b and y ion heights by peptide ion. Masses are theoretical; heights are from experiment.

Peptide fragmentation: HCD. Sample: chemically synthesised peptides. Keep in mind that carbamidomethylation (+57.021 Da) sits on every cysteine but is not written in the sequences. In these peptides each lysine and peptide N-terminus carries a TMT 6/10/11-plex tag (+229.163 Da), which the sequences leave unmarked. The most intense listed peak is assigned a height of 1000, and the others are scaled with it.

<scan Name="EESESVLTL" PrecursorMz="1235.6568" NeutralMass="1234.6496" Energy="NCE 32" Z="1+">
<mz_values>1104.562 1003.515 890.430 791.362 704.330 575.287 488.255 359.213</mz_values>
<intensity_values>240 690 930 1000 510 170 270 190</intensity_values>
<assignment>"b8" "b7" "b6" "b5" "b4" "b3" "b2" "b1"</assignment>
</scan>

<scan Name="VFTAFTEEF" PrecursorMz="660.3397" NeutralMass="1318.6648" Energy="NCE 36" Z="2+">
<mz_values>1025.551 896.508 795.460 648.392 577.355 476.307 329.239 166.086</mz_values>
<intensity_values>140 260 560 1000 430 150 160 310</intensity_values>
<assignment>"b7" "b6" "b5" "b4" "b3" "b2" "b1" "y1"</assignment>
</scan>

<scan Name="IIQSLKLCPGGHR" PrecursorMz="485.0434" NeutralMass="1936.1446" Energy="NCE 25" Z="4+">
<mz_values>796.388 707.946 683.304 677.385 671.429 633.869 627.931 584.397 577.327 571.389 523.274 456.338 426.221 398.698 369.199 343.254 342.156 262.140 175.119</mz_values>
<intensity_values>50 180 110 90 130 30 470 70 160 760 1000 110 80 10 20 40 40 220 30</intensity_values>
<assignment>"y7" "b8^2" "y6" "y10^2" "b4" "y9^2" "b7^2" "b3" "y8^2" "b6^2" "y5" "b2" "y4" "y7^2" "y3" "b1" "y6^2" "y5^2" "y1"</assignment>
</scan>

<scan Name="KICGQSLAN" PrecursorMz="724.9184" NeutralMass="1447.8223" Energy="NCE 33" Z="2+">
<mz_values>1245.739 1132.655 1045.623 917.564 860.543 700.512 658.892 623.373 587.428 566.831 523.315 459.286 204.098 133.061</mz_values>
<intensity_values>20 50 50 20 20 40 680 820 80 1000 310 40 80 60</intensity_values>
<assignment>"b7" "b6" "b5" "b4" "b3" "b2" "b8^2" "b7^2" "b1" "b6^2" "b5^2" "b4^2" "y2" "y1"</assignment>
</scan>

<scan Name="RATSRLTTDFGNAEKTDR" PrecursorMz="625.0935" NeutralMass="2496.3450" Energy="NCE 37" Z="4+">
<mz_values>875.458 848.939 810.936 792.397 775.418 775.085 741.873 718.396 704.701 703.060 691.349 633.836 616.351 560.301 517.281 479.267 474.769 411.237 401.248 391.194 386.271 374.729 175.119</mz_values>
<intensity_values>46 62 46 92 1000 723 92 92 77 77 62 677 800 46 62 31 46 77 154 31 46 169 785</intensity_values>
<assignment>"b14^2" "y13^2" "b13^2" "y12^2" "b12^2" "b17^3" "y11^2" "b11^2" "y17^3" "b15^3" "y10^2" "y9^2" "b9^2" "y8^2" "b12^3" "b11^3" "y6^2" "b9^3" "b5^2" "y3" "b1" "y4^2" "y1"</assignment>
</scan>